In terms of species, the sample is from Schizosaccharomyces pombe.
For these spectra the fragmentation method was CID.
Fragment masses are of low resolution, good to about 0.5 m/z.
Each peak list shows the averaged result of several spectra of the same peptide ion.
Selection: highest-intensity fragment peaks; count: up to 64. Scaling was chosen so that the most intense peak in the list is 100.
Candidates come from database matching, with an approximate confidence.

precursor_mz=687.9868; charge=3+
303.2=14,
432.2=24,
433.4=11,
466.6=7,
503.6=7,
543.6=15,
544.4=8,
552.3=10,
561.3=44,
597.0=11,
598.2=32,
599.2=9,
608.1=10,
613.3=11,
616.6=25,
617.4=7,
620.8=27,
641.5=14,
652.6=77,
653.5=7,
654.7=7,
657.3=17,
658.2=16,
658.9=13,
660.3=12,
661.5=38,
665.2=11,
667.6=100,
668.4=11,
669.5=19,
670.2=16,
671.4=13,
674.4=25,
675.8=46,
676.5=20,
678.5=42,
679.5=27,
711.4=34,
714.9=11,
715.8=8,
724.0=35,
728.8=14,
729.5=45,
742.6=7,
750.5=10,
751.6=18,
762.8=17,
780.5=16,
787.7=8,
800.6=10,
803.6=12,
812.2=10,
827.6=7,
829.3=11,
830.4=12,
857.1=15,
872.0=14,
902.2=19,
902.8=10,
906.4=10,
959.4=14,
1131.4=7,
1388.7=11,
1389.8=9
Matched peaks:
303.2,y2
432.2,y3
466.6,y7^2
552.3,y9^2
561.3,y4
598.2,b5-H2O
599.2,b5-H2O+i
657.3,y5-NH3
667.6,y11^2
674.4,y5
711.4,b6-H2O
724.0,y12^2
729.5,b6
742.6,b13-H2O^2
751.6,b13^2
780.5,y13^2
803.6,y6
830.4,b7
902.8,y15^2
959.4,b8
1131.4,b10
1388.7,b12
1389.8,b12+i
Proposed sequence: EEEDLITETAQEIEEQR
Confidence: almost certain
Mods: none; Molecular formula: C84H136N22O38; Calculated monoisotopic mass: 2060.9386 Da; Explained intensity: 43%; Bond coverage: 12 of 16